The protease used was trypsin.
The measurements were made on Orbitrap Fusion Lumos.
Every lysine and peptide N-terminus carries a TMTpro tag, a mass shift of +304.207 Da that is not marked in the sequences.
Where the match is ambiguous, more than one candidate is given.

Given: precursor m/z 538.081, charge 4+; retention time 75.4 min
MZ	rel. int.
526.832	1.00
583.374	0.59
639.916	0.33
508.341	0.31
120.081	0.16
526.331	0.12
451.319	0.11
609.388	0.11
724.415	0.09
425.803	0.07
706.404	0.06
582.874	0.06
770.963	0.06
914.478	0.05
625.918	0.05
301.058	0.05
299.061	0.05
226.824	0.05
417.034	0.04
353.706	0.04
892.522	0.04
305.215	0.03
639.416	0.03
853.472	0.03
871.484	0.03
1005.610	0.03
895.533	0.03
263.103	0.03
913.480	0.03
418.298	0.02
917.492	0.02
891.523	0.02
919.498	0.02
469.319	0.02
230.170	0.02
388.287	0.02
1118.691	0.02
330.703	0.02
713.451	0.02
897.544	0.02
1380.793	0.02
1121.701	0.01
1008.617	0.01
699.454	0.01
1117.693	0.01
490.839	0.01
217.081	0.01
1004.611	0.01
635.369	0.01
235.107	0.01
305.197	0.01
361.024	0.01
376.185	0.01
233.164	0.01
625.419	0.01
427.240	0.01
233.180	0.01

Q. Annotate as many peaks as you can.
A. y1 +K 451.319, y2 +G 508.341, y3 +T 609.388, y3^2 305.197, y4 +D 724.415, y5 +F 871.484, b1 +L 418.298, b2^2 +K 425.803, b3^2 +S 469.319, b4^2 +D 526.832, b5^2 +I 583.374, b6^2 +L 639.916, b7^2 +F 713.451, b8^2 +D 770.963, y4-H2O 706.404, y4-H2O^2 353.706, y5-H2O 853.472, y5-H2O^2 427.240, internal DT 217.081, internal FD-CO 235.107, internal FD 263.103, internal LFD 376.185, internal KSD 635.369, F immonium 120.081, cleaved tag 305.215

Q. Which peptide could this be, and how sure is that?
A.
1) LKSDILFDTGK	99%